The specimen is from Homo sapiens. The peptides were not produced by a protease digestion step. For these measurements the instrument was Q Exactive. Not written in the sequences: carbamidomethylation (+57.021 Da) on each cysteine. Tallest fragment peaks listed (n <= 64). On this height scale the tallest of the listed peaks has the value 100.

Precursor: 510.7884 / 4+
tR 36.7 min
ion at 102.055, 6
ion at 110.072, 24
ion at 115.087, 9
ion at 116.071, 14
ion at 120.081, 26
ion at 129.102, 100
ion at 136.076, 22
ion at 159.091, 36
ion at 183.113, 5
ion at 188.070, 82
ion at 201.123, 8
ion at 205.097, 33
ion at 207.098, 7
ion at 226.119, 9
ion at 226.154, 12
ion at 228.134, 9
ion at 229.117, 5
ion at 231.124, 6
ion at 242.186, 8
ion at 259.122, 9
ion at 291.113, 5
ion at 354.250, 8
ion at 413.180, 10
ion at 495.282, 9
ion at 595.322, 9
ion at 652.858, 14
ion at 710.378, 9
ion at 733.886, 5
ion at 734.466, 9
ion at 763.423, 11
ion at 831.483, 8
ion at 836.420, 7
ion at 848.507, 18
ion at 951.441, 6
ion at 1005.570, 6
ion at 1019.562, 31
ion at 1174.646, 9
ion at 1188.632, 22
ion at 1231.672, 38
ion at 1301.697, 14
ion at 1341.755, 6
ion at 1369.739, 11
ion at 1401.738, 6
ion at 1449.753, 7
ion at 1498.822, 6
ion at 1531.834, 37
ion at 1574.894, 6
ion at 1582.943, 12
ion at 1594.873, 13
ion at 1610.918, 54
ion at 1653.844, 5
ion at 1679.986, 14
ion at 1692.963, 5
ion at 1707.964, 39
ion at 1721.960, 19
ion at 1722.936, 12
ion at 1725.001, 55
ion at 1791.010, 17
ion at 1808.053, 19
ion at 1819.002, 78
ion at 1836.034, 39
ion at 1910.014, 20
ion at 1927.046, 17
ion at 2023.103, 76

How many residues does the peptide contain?
Number of residues: 16.

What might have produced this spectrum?
LKKHNLNPARKYFPQW
Est. probability: 99%

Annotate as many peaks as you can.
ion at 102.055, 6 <?>
ion at 110.072, 24 <imm. H>
ion at 115.087, 9 <?>
ion at 116.071, 14 <?>
ion at 120.081, 26 <imm. F>
ion at 129.102, 100 <?>
ion at 136.076, 22 <imm. Y>
ion at 159.091, 36 <imm. W>
ion at 183.113, 5 <?>
ion at 188.070, 82 <?>
ion at 201.123, 8 <?>
ion at 205.097, 33 <y1>
ion at 207.098, 7 <?>
ion at 226.119, 9 <?>
ion at 226.154, 12 <?>
ion at 228.134, 9 <?>
ion at 229.117, 5 <?>
ion at 231.124, 6 <?>
ion at 242.186, 8 <b2>
ion at 259.122, 9 <?>
ion at 291.113, 5 <?>
ion at 354.250, 8 <?>
ion at 413.180, 10 <y3-NH3>
ion at 495.282, 9 <?>
ion at 595.322, 9 <?>
ion at 652.858, 14 <?>
ion at 710.378, 9 <y11²⁺>
ion at 733.886, 5 <?>
ion at 734.466, 9 <b6>
ion at 763.423, 11 <int PARKYF>
ion at 831.483, 8 <b7-NH3>
ion at 836.420, 7 <?>
ion at 848.507, 18 <b7>
ion at 951.441, 6 <?>
ion at 1005.570, 6 <?>
ion at 1019.562, 31 <?>
ion at 1174.646, 9 <?>
ion at 1188.632, 22 <?>
ion at 1231.672, 38 <?>
ion at 1301.697, 14 <?>
ion at 1341.755, 6 <?>
ion at 1369.739, 11 <?>
ion at 1401.738, 6 <?>
ion at 1449.753, 7 <?>
ion at 1498.822, 6 <?>
ion at 1531.834, 37 <?>
ion at 1574.894, 6 <?>
ion at 1582.943, 12 <?>
ion at 1594.873, 13 <?>
ion at 1610.918, 54 <b13>
ion at 1653.844, 5 <?>
ion at 1679.986, 14 <a14>
ion at 1692.963, 5 <?>
ion at 1707.964, 39 <b14>
ion at 1721.960, 19 <?>
ion at 1722.936, 12 <?>
ion at 1725.001, 55 <?>
ion at 1791.010, 17 <?>
ion at 1808.053, 19 <?>
ion at 1819.002, 78 <b15-NH3>
ion at 1836.034, 39 <b15>
ion at 1910.014, 20 <y15-NH3>
ion at 1927.046, 17 <y15>
ion at 2023.103, 76 <?>

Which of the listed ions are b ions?
b2, b6, b7, b13, b14 and b15.

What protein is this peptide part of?
Pepsin A-4 (PGA4, P0DJD7), residues 42 to 57; the same sequence is also encoded elsewhere (other genes: 2).